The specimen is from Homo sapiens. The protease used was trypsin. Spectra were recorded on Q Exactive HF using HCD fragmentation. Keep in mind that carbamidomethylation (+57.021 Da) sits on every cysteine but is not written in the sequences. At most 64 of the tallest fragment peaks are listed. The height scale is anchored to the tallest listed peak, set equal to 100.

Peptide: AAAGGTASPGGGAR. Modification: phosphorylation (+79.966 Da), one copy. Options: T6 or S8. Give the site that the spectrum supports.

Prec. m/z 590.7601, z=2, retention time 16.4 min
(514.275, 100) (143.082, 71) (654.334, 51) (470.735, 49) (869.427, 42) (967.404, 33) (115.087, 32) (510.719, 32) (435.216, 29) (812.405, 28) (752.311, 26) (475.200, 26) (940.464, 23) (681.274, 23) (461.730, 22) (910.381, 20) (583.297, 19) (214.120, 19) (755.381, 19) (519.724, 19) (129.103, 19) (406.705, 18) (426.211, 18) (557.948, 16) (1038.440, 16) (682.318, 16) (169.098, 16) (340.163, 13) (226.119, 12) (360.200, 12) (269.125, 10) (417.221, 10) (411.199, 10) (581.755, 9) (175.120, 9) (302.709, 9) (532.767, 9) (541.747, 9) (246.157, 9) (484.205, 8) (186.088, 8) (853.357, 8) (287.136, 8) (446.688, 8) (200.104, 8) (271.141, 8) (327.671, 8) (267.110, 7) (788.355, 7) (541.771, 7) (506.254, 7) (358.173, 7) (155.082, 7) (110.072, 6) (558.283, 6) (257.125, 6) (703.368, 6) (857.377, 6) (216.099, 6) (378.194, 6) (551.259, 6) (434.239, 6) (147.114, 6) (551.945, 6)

The modification is assigned to S8: AAAGGTAS[+79.9663]PGGGAR. On the basis of y7 at 681.274 and y8 at 752.311, the site that fits is S8, not T6.

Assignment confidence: 0.99
What each peak is: 175.120 y1, 246.157 y2, 360.200 y4, 417.221 y5, 514.275 y6, 681.274 y7, 752.311 y8, 853.357 y9, 910.381 y10, 967.404 y11, 484.205 y11^2, 1038.440 y12, 519.724 y12^2, 143.082 b2, 214.120 b3, 271.141 b4, 583.297 y7-H3PO4, 654.334 y8-H3PO4, 327.671 y8-H3PO4^2, 755.381 y9-H3PO4, 378.194 y9-H3PO4^2, 812.405 y10-H3PO4, 406.705 y10-H3PO4^2, 446.688 y10-H2O^2, 869.427 y11-H3PO4, 435.216 y11-H3PO4^2, 475.200 y11-H2O^2, 940.464 y12-H3PO4, 470.735 y12-H3PO4^2, 510.719 y12-H2O^2, 506.254 y13-H3PO4^2, 411.199 b6-H2O, 115.087 a2, 541.771 precursor-H3PO4^2, 581.755 precursor-H2O^2, 155.082 int PG, 186.088 int AGG, 200.104 int AAG, 216.099 int GGT, 257.125 int AAGG, 269.125 int PGGG, 287.136 int AGGT, 340.163 int PGGGA